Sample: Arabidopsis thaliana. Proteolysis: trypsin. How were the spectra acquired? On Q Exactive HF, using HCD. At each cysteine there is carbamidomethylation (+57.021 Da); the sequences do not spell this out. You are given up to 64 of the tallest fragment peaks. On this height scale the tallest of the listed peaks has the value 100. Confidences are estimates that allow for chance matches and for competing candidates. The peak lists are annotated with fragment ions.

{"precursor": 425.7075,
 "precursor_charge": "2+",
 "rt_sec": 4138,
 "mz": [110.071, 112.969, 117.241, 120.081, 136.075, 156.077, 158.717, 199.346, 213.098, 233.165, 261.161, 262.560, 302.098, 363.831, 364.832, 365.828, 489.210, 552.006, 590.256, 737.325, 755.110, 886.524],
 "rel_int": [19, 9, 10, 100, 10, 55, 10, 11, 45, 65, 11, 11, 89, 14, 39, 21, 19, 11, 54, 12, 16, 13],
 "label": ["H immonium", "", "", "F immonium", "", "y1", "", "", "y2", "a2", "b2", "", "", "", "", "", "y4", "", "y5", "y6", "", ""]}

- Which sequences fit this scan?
  LFTFEGH (0.99)

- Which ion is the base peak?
  m/z 120.081 is identified as F immonium, representing the immonium ion of phenylalanine.